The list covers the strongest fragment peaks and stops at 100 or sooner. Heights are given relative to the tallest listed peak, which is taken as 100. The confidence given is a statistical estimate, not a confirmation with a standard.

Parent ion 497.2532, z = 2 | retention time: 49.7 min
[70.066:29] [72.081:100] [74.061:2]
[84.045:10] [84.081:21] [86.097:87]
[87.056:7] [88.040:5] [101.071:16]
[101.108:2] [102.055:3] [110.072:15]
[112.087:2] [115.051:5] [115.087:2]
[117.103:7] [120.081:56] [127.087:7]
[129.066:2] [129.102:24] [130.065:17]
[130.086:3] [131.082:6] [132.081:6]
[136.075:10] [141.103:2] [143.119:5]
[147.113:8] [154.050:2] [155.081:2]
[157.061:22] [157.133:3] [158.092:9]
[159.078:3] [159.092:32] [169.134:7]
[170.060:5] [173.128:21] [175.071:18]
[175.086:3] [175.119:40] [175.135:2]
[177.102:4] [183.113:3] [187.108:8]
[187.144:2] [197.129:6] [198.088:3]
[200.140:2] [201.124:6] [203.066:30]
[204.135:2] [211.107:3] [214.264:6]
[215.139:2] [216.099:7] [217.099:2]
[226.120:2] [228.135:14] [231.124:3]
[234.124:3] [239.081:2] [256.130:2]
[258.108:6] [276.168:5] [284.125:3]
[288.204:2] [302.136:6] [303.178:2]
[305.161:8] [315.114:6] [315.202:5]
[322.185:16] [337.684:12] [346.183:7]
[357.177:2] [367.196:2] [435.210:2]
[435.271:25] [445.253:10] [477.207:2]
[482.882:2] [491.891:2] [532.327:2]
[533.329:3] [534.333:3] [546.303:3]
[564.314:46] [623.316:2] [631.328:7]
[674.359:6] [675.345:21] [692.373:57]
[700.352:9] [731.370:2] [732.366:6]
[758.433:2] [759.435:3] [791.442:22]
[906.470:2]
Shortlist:
1. SDVQEIFR [firm, 99%]
Calculated mass: 992.4927 Da | Precursor error: -0.9 ppm | Organism: Dreissena polymorpha | Residues whose order the peaks leave open: none
Fragment ions: 72.081 = imm. V | 86.097 = imm. L/I | 692.373 = y5 | 120.081 = imm. F | 564.314 = y4 | 175.119 = y1 | 203.066 = b2 | 435.271 = y3 | 791.442 = y6 | 675.345 = y5-NH3 | 175.071 = a2 | 101.071 = imm. Q | 322.185 = y2 | 228.135 = int. VQ | 337.684 = y5-H2O²⁺ | 84.045 = imm. E-H2O | 158.092 = y1-NH3 | 305.161 = y2-NH3 | 258.108 = int. QE | 674.359 = y5-H2O | 302.136 = b3 | 88.040 = imm. D | 102.055 = imm. E | 284.125 = b3-H2O | 546.303 = y4-H2O | 112.087 = imm. R-NH3 | 906.470 = y7 | 200.140 = int. VQ-CO | 357.177 = int. VQE

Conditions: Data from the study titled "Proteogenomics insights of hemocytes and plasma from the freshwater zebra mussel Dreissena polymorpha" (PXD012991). Material from Dreissena polymorpha was analysed. Proteogenomic study of zebra mussel hemolymph combining RNA-seq-derived protein databases with shotgun proteomics to discover immune proteins in hemocytes and plasma. Four hemolymph-derived protein samples were analysed. The digesting enzyme was trypsin. MS used: Q Exactive.